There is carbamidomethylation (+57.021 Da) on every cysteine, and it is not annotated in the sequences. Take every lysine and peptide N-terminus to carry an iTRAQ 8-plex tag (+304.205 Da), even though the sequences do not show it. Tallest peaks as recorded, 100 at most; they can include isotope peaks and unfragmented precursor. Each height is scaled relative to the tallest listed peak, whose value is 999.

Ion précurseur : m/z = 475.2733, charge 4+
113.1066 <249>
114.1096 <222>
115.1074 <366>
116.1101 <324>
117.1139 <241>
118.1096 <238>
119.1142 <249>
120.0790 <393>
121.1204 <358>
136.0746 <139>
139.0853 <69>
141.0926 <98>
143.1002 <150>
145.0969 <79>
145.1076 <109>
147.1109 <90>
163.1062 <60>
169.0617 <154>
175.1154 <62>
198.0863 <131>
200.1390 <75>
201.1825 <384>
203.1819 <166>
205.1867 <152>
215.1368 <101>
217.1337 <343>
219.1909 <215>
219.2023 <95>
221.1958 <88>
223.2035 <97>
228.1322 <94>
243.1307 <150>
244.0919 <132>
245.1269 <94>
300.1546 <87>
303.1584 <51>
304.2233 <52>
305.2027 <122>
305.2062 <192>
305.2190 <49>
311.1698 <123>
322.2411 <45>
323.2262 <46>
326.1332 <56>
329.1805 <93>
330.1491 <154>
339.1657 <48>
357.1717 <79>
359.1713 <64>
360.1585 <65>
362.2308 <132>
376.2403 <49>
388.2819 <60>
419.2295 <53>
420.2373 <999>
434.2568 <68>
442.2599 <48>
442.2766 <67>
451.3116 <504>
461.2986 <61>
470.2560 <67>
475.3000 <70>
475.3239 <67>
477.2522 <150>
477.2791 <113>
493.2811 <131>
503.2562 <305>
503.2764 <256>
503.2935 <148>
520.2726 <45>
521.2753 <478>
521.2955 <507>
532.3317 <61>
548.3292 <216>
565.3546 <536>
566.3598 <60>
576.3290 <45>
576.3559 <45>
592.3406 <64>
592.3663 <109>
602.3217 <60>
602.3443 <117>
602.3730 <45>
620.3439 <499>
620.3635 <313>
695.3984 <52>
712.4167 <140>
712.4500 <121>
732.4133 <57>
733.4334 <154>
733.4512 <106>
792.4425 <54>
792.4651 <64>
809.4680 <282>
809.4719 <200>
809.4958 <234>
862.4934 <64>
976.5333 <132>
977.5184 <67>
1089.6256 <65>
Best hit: DTVLEGGIPFNK
Probability: 99%
Could also be: none
Modified residues: only the fixed ones
Formula: C72[13C]14H140N20[15N]2O25
Monoisotopic mass: 1897.0770 Da
Explained intensity: 46%
Precursor neutral mass: 1897.064 Da
Labelled peaks:
reporter: 113.1066
reporter: 114.1096
reporter: 115.1074
reporter: 116.1101
reporter: 117.1139
reporter: 118.1096
reporter: 119.1142
reporter: 121.1204
GGI internal: 228.1322
EGG internal: 244.0919
LEG internal: 300.1546
PFN internal: 359.1713
b1: 420.2373
y1: 451.3116
a2: 493.2811
b2-H2O: 503.2764
b2: 521.2955
y2-NH3: 548.3292
y2: 565.3546
y2 isotope: 566.3598
a3: 592.3663
b3-H2O: 602.3443
b3: 620.3635
y3-NH3: 695.3984
y3: 712.4167
b4: 733.4334
y4-NH3: 792.4651
y4: 809.4719
b5: 862.4934
b7: 976.5333
b8: 1089.6256

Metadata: This one is from Arachis hypogaea. Sample details: run type: fraction series; material: shell; extract: high-pH reversed-phase peptide fraction; itraq channels: mixed treatment conditions. The peptides result from digestion with trypsin. Data acquired on TripleTOF 5600.